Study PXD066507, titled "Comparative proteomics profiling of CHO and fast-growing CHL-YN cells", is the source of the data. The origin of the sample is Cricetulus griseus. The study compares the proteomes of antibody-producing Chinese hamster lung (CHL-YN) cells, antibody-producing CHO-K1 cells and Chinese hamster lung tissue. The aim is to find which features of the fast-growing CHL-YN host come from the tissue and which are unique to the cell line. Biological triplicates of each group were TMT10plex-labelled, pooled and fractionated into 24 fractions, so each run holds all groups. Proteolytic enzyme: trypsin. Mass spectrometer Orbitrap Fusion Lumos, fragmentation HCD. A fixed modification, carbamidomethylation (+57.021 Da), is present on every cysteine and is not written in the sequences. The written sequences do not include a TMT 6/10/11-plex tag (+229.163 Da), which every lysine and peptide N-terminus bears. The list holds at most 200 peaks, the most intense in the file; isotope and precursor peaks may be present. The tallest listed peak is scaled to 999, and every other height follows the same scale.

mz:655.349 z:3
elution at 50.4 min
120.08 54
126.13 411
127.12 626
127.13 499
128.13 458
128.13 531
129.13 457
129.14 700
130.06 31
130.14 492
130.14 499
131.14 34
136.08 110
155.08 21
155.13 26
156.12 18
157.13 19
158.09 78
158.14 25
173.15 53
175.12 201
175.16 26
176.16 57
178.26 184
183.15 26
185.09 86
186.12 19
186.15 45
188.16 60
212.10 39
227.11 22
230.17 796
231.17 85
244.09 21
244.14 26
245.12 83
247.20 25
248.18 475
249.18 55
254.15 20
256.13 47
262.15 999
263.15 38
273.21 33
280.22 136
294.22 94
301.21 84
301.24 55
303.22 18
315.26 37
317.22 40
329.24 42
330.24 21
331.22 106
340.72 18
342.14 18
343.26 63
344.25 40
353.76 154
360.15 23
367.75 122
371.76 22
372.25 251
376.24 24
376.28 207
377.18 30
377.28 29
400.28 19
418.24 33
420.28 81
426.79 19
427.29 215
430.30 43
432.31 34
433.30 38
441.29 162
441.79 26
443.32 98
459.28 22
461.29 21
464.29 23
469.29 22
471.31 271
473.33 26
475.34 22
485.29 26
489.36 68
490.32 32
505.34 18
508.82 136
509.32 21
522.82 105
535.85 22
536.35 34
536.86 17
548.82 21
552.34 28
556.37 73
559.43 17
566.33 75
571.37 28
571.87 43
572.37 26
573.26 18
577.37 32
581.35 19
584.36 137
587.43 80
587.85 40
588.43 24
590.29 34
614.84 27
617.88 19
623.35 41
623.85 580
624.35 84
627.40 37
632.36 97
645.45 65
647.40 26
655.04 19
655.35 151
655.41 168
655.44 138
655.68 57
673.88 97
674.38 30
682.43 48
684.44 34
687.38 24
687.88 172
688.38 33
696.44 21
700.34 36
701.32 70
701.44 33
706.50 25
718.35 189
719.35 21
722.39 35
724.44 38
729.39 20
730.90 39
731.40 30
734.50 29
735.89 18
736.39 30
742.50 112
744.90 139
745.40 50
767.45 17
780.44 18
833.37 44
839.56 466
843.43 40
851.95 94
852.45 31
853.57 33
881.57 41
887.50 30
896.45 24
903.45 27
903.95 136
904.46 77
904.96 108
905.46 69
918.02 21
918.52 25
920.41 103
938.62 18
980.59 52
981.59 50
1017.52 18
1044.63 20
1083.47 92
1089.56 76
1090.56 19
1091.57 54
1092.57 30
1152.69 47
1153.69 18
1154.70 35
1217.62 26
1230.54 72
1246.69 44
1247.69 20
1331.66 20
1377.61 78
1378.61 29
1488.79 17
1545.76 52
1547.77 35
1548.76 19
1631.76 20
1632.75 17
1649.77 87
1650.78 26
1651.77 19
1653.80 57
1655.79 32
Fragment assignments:
m/z 120.08: imm. F
m/z 126.13: tag reporter
m/z 127.12: tag reporter
m/z 127.13: tag reporter
m/z 128.13: tag reporter
m/z 128.13: tag reporter
m/z 129.13: tag reporter
m/z 129.14: tag reporter
m/z 130.14: tag reporter
m/z 130.14: tag reporter
m/z 131.14: tag reporter
m/z 136.08: imm. Y
m/z 158.09: y1-17
m/z 175.12: y1
m/z 230.17: whole tag
m/z 231.17: whole tag M+1
m/z 244.14: y2-18
m/z 245.12: y2-17
m/z 262.15: y2
m/z 263.15: y2 M+1
m/z 294.22: b1^2+
m/z 360.15: y3-17
m/z 367.75: b2^2+
m/z 377.18: y3
m/z 441.29: b3^2+
m/z 441.79: b3^2+ M+1
m/z 522.82: b4^2+
m/z 559.43: a1
m/z 566.33: b5^2+
m/z 573.26: y5-17
m/z 587.43: b1
m/z 588.43: b1 M+1
m/z 590.29: y5
m/z 614.84: b6-18^2+
m/z 623.85: b6^2+
m/z 624.35: b6^2+ M+1
m/z 655.35: precursor^3+
m/z 655.68: precursor^3+ M+1
m/z 687.88: b7^2+
m/z 688.38: b7^2+ M+1
m/z 700.34: y6-18
m/z 701.32: y6-17
m/z 706.50: a2
m/z 718.35: y6
m/z 719.35: y6 M+1
m/z 734.50: b2
m/z 735.89: b8-18^2+
m/z 736.39: b8-17^2+
m/z 744.90: b8^2+
m/z 745.40: b8^2+ M+1
m/z 833.37: y7
m/z 843.43: b10-17^2+
m/z 851.95: b10^2+
m/z 852.45: b10^2+ M+1
m/z 853.57: a3
m/z 881.57: b3
m/z 920.41: y8
m/z 1044.63: b4
m/z 1083.47: y9
m/z 1230.54: y10
m/z 1246.69: b6
m/z 1247.69: b6 M+1
m/z 1377.61: y11
m/z 1378.61: y11 M+1
m/z 1488.79: b8
Top hit: KFFYSDQNVDSR 0.99
Calculated monoisotopic mass: 1963.0205 Da
Share of listed intensity explained: 58%
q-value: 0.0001
Neutral mass: 1963.025 Da
Order not shown by the fragments: none